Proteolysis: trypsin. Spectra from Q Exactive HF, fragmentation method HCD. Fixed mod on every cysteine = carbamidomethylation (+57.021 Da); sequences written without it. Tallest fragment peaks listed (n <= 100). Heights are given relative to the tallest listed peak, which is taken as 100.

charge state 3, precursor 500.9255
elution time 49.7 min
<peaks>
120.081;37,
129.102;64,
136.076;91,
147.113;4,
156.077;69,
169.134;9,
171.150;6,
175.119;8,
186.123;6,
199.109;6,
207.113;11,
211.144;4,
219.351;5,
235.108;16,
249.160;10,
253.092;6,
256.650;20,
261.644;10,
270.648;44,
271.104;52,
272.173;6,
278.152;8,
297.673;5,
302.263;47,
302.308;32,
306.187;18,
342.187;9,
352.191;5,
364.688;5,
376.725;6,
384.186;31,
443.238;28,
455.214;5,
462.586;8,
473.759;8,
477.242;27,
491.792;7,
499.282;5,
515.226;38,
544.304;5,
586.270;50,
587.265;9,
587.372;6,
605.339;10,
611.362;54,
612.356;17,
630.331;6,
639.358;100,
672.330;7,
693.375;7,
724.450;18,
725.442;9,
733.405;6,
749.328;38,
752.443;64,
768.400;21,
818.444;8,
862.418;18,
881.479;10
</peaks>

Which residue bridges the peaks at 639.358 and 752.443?
The step is 113.085; leucine or isoleucine (L/I) has residue mass 113.084 and matches it.

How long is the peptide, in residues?
It contains 13 residues.

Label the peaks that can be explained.
y1 +H	156.077
y2 +D	271.104
y3 +L	384.186
y4 +M	515.226
y5 +A	586.270
y6 +Y	749.328
y7 +L	862.418
b3 +GRQ	342.187
b4 +T	443.238
b5++ +P	270.648
b6 +V	639.358
b7 +L	752.443
b7++	376.725
y2-H2O	253.092
b5-H2O++	261.644
a6	611.362
a7	724.450
internal TP	199.109
internal YA-CO	207.113
internal YA	235.108
imm Y	136.076

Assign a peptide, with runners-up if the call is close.
  GRQTPVLYAMLDH | 99%

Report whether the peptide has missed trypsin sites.
Yes; the enzyme missed 1, after R2.